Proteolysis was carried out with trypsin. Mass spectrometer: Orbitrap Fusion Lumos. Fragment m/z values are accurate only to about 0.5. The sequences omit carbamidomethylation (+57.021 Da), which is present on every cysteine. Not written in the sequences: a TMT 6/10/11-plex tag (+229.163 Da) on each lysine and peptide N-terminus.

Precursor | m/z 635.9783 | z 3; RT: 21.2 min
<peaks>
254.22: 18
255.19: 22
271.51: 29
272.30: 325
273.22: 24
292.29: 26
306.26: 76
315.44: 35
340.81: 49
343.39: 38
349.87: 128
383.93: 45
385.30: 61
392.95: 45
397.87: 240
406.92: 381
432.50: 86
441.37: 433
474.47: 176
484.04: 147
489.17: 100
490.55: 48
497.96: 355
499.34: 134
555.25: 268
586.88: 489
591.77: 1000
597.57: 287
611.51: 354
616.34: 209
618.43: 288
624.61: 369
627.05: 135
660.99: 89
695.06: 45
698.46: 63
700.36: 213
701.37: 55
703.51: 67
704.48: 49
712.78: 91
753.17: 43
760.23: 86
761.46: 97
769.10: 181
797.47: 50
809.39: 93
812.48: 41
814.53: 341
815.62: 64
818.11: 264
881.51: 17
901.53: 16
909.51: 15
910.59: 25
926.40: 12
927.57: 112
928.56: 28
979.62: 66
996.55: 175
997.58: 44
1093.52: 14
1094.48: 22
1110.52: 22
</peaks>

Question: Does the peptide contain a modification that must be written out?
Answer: Yes, it has phosphorylation on S6.

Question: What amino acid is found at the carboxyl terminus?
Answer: Arginine, R.

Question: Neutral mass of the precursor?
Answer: 1904.913 Da, found by subtracting 1.00728 from the m/z and multiplying the difference by 3.

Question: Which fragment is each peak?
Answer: 272.30 = y2; 385.30 = y3; 499.34 = y4; 700.36 = y6; 814.53 = y7; 927.57 = y8; 1094.48 = y9; 343.39 = b1; 474.47 = b2; 611.51 = b3; 306.26 = b3++; 698.46 = b4; 349.87 = b4++; 812.48 = b5; 406.92 = b5++; 979.62 = b6; 490.55 = b6++; 660.99 = b9++; 761.46 = b11++; 818.11 = b12++; 255.19 = y2-NH3; 797.47 = y7-NH3; 910.59 = y8-NH3; 996.55 = y9-H3PO4; 881.51 = b6-H3PO4; 441.37 = b6-H3PO4++; 497.96 = b7-H3PO4++; 555.25 = b8-H3PO4++; 712.78 = b11-H3PO4++; 769.10 = b12-H3PO4++; 315.44 = a1; 701.37 = y6 isotope; 815.62 = y7 isotope; 928.56 = y8 isotope; 997.58 = y9-H3PO4 isotope

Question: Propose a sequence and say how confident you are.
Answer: LMHSNS(+79.97)LNNSNIPR
Match probability: 95%
Other possibilities: none

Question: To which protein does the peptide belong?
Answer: 3',5'-cyclic-AMP phosphodiesterase 4A (PDE4A, P27815), residues 341 to 354.

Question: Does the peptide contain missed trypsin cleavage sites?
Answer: No.

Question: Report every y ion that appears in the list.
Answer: y2, y3, y4, y6, y7, y8 and y9.

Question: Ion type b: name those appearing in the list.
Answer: b1, b2, b3, b4, b5, b6, b9, b11 and b12.